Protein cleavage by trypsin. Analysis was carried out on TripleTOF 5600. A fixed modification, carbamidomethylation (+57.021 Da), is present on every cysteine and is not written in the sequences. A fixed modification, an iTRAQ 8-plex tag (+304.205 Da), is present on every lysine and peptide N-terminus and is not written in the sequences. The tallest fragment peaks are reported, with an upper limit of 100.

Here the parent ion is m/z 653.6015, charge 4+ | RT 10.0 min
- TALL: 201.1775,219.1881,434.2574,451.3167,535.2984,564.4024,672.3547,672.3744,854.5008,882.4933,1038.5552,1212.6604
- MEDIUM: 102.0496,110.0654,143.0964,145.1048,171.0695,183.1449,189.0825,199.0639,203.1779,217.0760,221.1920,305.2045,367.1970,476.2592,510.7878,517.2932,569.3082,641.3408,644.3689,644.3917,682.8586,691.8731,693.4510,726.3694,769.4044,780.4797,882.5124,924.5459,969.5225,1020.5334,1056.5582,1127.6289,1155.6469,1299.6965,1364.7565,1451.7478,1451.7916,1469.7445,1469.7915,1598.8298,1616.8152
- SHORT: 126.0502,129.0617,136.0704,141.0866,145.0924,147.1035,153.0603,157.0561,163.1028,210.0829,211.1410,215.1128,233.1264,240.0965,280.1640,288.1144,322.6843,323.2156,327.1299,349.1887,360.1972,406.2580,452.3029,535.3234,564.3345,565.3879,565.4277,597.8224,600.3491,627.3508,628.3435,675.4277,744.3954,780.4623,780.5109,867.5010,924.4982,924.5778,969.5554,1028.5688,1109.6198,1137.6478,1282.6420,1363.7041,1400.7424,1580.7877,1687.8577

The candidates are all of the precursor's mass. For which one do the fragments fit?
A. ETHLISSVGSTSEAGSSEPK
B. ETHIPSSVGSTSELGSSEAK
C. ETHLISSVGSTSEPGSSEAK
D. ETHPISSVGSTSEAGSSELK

D, ETHPISSVGSTSEAGSSELK.

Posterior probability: 0.99
Explained peaks: y1 451.32, b3 672.35, y2 564.40, b7-18 1038.56, b9 1212.66, b1 434.26, b5 882.49, b2 535.30, y3 693.45, b10-18^2+ 641.34, b7 1056.56, a3 644.37, b12-18 1469.74, b10 1299.70, b8-18^2+ 569.31, b6 969.52, b11-18^2+ 691.87, b2-18 517.29, y4 780.48, y6 924.55, b13 1616.82, b8 1155.65, b6-18^2+ 476.26, b4 769.40, y5 867.50, y3-18 675.43, a7 1028.57, b11 1400.74, b14 1687.86, b12^2+ 744.40, b9-18^2+ 597.82, a1 406.26